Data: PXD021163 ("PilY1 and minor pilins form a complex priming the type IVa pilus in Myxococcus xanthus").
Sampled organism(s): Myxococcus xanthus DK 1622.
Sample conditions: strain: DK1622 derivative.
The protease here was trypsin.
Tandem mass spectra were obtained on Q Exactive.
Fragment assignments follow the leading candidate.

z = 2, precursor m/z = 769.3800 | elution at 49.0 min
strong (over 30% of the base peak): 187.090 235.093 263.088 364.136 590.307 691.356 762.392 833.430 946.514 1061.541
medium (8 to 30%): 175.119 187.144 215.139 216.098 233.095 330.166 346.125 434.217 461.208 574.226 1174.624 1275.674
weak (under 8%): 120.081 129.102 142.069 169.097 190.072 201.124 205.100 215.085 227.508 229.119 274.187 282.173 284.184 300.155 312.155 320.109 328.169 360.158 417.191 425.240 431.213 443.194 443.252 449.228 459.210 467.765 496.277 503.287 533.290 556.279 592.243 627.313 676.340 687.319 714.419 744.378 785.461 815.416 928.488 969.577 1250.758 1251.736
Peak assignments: 175.119 -> y1, 274.187 -> y2, 434.217 -> y3, 533.290 -> y4, 590.307 -> y5, 691.356 -> y6, 762.392 -> y7, 833.430 -> y8, 946.514 -> y9, 1061.541 -> y10, 1174.624 -> y11, 1275.674 -> y12, 263.088 -> b2, 364.136 -> b3, 592.243 -> b5, 417.191 -> y3-NH3, 744.378 -> y7-H2O, 815.416 -> y8-H2O, 346.125 -> b3-H2O, 459.210 -> b4-H2O, 687.319 -> b6-H2O, 235.093 -> a2, 187.144 -> internal TL-CO, 201.124 -> internal LD-CO, 205.100 -> internal MT-CO, 215.085 -> internal MT-H2O, 215.139 -> internal TL, 229.119 -> internal LD, 233.095 -> internal MT, 300.155 -> internal DLA, 312.155 -> internal TLD-H2O, 330.166 -> internal TLD, 443.252 -> internal TLDL, 461.208 -> internal MTLD
Assignment: MMTLDLAATGVC(cam)VR (99%)
Mods: carbamidomethylation on C12
Calculated mass: 1536.7462 Da
Mass error: -0.5 ppm
Bond coverage: 12 of 13
Protein: Lipoprotein (MXAN_7089, Q1CWM1)
Protein positions: 143-156